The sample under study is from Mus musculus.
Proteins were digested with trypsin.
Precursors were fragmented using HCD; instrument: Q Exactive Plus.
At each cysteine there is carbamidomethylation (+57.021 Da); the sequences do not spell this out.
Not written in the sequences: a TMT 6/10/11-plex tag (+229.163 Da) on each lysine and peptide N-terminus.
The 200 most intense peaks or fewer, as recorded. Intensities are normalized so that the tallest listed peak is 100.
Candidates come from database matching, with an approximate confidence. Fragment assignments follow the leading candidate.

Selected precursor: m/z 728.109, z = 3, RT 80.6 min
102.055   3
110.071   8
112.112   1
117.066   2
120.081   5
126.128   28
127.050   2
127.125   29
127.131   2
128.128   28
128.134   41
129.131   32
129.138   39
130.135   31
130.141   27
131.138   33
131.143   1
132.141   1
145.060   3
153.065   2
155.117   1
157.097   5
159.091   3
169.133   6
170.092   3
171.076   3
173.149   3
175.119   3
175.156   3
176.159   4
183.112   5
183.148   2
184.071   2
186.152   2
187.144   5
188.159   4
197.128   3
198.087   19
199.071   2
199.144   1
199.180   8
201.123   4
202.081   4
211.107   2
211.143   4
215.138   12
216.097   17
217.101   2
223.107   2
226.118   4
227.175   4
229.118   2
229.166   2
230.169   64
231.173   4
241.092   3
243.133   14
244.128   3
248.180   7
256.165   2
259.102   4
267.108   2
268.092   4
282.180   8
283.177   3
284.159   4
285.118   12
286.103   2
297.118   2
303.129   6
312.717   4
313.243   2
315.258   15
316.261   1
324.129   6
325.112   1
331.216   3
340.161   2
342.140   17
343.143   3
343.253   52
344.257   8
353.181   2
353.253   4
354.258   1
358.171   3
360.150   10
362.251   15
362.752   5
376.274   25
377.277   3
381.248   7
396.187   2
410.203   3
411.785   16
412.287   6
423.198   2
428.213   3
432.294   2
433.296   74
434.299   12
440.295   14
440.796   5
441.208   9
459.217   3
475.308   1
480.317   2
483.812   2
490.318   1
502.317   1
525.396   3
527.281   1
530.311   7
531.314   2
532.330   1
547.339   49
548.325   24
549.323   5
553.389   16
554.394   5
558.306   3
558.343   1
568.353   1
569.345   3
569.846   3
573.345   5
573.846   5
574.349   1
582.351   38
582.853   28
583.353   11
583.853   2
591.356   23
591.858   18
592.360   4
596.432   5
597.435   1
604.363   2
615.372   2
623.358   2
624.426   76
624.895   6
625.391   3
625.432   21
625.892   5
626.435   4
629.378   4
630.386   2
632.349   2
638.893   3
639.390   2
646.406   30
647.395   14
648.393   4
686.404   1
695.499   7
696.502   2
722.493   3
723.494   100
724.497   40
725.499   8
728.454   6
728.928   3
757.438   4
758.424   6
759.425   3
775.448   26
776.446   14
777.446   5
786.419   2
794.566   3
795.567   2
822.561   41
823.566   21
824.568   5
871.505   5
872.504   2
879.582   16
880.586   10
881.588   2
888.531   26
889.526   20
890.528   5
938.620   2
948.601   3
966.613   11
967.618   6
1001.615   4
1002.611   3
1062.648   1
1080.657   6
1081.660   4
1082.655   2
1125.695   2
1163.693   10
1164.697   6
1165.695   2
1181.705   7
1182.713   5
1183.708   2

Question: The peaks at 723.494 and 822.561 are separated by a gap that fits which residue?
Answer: The two peaks differ by 99.067; this matches valine (V), residue mass 99.068.

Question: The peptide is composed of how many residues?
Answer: 17 residues.

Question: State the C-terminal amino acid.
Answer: It is lysine (K).

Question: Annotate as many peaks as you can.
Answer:
376.274,y1
433.296,y2
547.339,y3
646.406,y4
775.448,y5
888.531,y6
1001.615,y7
343.253,b1
553.389,b3
624.426,b4
723.494,b5
822.561,b6
879.582,b7
966.613,b8
1080.657,b9
1181.705,b10
530.311,y3-NH3
629.378,y4-NH3
757.438,y5-H2O
758.424,y5-NH3
871.505,y6-NH3
948.601,b8-H2O
1062.648,b9-H2O
1163.693,b10-H2O
315.258,a1
525.396,a3
596.432,a4
695.499,a5
794.566,a6
938.620,a8
117.066,internal GS-CO
127.050,internal GS-H2O
145.060,internal GS
157.097,internal VG
183.148,internal PL-CO
184.071,internal SN-H2O
187.144,internal TI-CO
197.128,internal TI-H2O
198.087,internal NT-H2O
199.144,internal VV
199.180,internal II-CO
201.123,internal EV-CO
202.081,internal SN
211.107,internal EV-H2O
211.143,internal PL
215.138,internal TI
216.097,internal NT
226.118,internal VGS-H2O
227.175,internal II
229.118,internal EV
241.092,internal GSN-H2O
243.133,internal IE
244.128,internal VGS
256.165,internal VVG
259.102,internal GSN
282.180,internal PLA
285.118,internal SNT-H2O
303.129,internal SNT
358.171,internal VGSN
360.150,internal GSNT
381.248,internal PLAV
480.317,internal PLAVV
102.055,immonium E
230.169,whole tag
126.128,reporter ion
127.125,reporter ion
127.131,reporter ion
128.128,reporter ion
128.134,reporter ion
129.131,reporter ion
129.138,reporter ion
130.135,reporter ion
130.141,reporter ion
131.138,reporter ion
131.143,reporter ion
132.141,reporter ion M+1
217.101,internal NT M+1
231.173,whole tag M+1
316.261,a1 M+1
344.257,b1 M+1
377.277,y1 M+1
434.299,y2 M+1
531.314,y3-NH3 M+1
554.394,b3 M+1
597.435,a4 M+1
625.432,b4 M+1
626.435,b4 M+2
630.386,y4-NH3 M+1
696.502,a5 M+1
724.497,b5 M+1
725.499,b5 M+2
759.425,y5-NH3 M+1
776.446,y5 M+1
777.446,y5 M+2
795.567,a6 M+1
823.566,b6 M+1
824.568,b6 M+2
872.504,y6-NH3 M+1
880.586,b7 M+1
881.588,b7 M+2
967.618,b8 M+1
1002.611,y7 M+1
1081.660,b9 M+1
1082.655,b9 M+2
1164.697,b10-H2O M+1
1165.695,b10-H2O M+2
1182.713,b10 M+1
1183.708,b10 M+2

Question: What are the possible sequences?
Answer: LPLAVVGSNTIIEVNGK
Probability: 0.99